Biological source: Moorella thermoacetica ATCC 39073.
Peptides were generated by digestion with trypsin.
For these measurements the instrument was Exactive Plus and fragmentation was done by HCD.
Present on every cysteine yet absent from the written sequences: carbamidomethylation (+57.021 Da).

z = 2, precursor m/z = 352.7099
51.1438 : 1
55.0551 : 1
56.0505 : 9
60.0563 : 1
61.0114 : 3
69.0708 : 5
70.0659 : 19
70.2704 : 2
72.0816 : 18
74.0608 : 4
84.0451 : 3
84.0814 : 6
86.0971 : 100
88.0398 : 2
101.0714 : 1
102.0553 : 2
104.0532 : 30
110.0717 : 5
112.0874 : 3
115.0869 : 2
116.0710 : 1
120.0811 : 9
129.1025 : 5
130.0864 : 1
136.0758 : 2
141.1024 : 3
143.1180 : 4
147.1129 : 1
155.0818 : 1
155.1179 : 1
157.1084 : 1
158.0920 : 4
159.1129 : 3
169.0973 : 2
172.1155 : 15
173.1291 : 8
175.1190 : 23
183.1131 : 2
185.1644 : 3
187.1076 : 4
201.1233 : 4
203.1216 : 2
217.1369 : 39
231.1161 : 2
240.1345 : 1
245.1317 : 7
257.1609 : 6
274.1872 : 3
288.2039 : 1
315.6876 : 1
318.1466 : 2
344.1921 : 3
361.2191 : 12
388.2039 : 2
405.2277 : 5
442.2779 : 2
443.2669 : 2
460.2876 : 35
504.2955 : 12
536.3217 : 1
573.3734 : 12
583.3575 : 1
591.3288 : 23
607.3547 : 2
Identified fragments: 147.1129 y1 +K, 460.2876 y5, 573.3734 y6 +L, 245.1317 b2 +ML, 129.1025 y1-H2O, 130.0864 y1-NH3, 187.1076 y2-NH3, 443.2669 y5-NH3, 217.1369 a2, 344.1921 precursor-NH3(2+), 257.1609 int AKG, 84.0814 immonium K-NH3, 86.0971 immonium L/I, 104.0532 immonium M
Match: MLAKGGK
ID confidence: fair